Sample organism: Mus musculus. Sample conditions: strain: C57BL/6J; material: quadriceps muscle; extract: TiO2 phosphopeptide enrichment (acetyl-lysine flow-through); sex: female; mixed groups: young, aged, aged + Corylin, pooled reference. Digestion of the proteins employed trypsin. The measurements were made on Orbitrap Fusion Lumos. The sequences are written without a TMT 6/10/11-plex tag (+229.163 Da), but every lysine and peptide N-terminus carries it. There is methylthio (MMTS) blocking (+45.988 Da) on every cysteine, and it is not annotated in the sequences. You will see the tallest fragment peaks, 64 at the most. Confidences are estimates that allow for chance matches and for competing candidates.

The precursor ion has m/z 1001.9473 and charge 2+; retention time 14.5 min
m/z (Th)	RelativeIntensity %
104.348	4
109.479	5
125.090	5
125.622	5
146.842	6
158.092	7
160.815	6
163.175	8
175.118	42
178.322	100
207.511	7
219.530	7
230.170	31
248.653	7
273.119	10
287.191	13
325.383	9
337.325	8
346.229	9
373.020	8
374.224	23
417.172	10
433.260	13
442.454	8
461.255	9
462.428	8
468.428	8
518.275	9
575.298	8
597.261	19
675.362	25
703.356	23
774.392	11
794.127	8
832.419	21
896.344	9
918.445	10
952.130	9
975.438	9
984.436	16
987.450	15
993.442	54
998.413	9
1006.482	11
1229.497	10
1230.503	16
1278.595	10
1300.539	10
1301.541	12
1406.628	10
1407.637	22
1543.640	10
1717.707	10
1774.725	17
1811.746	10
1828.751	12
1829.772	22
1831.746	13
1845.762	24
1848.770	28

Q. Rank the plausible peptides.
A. GSSGGQAGSSGSAGQ[Deamidated]YGSDR 0.95

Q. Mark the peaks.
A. {"y1 +R": 175.118, "y5": 597.261, "y10": 998.413, "y13 +GSS": 1229.497, "y14 +A": 1300.539, "b1 +G": 287.191, "b2 +S": 374.224, "b3 +S": 461.255, "b4 +G": 518.275, "b5 +G": 575.298, "b6 +Q": 703.356, "b7 +A": 774.392, "b9 +GS": 918.445, "b15": 1406.628, "y1-17": 158.092, "y2-17": 273.119, "y4-17": 417.172, "b19-17": 1811.746, "a2": 346.229, "a3": 433.260, "a6": 675.362, "precursor-17^2+": 993.442, "cleaved tag": 230.170, "y13 M+1": 1230.503, "y14 M+1": 1301.541}

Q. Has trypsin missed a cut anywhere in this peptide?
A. No, none.

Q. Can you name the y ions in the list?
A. y1, y5, y10, y13 and y14.